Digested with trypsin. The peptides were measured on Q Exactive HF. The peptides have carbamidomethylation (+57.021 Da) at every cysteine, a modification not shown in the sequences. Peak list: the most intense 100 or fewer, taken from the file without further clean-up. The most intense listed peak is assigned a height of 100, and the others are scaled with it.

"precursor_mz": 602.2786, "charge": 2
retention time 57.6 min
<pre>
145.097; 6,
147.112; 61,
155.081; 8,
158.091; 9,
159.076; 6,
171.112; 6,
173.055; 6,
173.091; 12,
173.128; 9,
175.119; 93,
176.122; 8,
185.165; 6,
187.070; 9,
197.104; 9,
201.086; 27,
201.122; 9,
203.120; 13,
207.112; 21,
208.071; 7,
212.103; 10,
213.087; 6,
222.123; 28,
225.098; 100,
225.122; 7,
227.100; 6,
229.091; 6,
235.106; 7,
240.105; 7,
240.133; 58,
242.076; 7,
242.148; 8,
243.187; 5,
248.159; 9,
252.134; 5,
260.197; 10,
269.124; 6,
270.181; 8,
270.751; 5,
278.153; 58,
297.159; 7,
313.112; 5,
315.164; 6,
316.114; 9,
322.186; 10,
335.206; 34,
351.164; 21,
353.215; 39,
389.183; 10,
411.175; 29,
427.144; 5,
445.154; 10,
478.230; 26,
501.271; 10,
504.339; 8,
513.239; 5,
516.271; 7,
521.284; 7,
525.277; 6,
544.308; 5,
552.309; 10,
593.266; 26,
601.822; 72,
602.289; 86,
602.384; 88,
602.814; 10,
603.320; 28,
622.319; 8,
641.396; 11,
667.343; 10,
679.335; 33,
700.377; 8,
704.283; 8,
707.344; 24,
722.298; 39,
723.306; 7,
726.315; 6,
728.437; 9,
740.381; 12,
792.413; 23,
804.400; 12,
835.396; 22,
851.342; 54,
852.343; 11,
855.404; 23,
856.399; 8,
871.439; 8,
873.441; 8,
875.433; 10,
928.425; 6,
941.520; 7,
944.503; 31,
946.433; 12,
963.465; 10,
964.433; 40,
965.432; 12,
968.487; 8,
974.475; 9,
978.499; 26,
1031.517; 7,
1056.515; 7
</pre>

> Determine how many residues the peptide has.
Residue count: 10.

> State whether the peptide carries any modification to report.
Yes, cyclisation to pyroglutamate on the N-terminus.

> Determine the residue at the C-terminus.
Lysine, i.e. K.

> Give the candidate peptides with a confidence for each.
(pyro)-QKLEEDAEMK
Posterior probability: 99%

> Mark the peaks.
147.11 y1; 222.12 b2-H2O; 240.13 b2; 278.15 y2; 316.11 int. EDA; 335.21 b3-H2O; 353.22 b3; 389.18 y3-H2O; 445.15 int. EEDA; 478.23 y4; 593.27 y5; 704.28 y6-H2O; 722.30 y6; 723.31 y6 13C; 851.34 y7; 852.34 y7 13C; 964.43 y8; 965.43 y8 13C

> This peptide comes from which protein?
Lupus La protein (SSB, P05455), residues 215 to 224.

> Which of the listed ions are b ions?
b2 and b3.

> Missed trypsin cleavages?
Missed sites: 1, after K2.